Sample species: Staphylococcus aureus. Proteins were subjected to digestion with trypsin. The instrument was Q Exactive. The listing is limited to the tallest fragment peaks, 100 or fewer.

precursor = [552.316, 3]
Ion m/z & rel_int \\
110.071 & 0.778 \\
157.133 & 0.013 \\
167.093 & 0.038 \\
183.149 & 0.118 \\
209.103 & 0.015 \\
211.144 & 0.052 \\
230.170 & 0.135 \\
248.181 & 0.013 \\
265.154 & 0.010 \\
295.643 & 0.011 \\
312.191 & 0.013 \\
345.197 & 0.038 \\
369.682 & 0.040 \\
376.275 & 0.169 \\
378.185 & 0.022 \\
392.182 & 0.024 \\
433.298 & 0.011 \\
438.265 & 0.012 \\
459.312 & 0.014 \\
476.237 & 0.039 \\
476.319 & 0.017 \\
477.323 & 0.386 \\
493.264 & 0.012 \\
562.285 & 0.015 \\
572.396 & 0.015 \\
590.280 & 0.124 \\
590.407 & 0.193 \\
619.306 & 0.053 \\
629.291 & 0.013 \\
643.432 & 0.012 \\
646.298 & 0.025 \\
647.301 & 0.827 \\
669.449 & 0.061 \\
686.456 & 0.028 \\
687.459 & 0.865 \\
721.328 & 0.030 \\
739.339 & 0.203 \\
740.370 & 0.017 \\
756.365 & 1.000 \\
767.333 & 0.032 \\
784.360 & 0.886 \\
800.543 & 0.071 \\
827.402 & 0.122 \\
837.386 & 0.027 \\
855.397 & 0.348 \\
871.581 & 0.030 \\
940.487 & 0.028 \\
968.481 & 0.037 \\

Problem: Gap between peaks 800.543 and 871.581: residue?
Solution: That is a gap of 71.038, so it matches alanine (A) (residue mass 71.037).

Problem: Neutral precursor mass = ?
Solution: Take the m/z, subtract 1.00728, multiply what remains by 3, and you get 1653.926 Da.

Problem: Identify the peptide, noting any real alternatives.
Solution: [TMT6plex]-DMNGHALPLTK[TMT6plex] [99%]

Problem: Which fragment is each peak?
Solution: {"Imm-H": 110.071, "internal LP-CO": 183.149, "internal HA": 209.103, "internal LP": 211.144, "tag ion": 230.170, "internal PLT": 312.191, "b1": 345.197, "y1": 376.275, "y2-H2O": 459.312, "b2": 476.237, "y2": 477.323, "a3": 562.285, "y3-H2O": 572.396, "b3": 590.280, "y3": 590.407, "a4": 619.306, "b4-H2O": 629.291, "b4": 647.301, "y4-H2O": 669.449, "y4": 687.459, "a5": 756.365, "b5-NH3": 767.333, "b5": 784.360, "y5": 800.543, "a6": 827.402, "b6-H2O": 837.386, "b6": 855.397, "y6": 871.581, "a7": 940.487, "b7": 968.481}

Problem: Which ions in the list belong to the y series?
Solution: y1, y2, y3, y4, y5 and y6.

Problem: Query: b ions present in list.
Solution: b1, b2, b3, b4, b5, b6 and b7.

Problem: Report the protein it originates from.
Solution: Cell-wall-anchored protein SasD (LPXAG motif) (SAMEA4552975_01639, A0AAN2D6I9), residues 114 to 124 (shared; other genes: 7).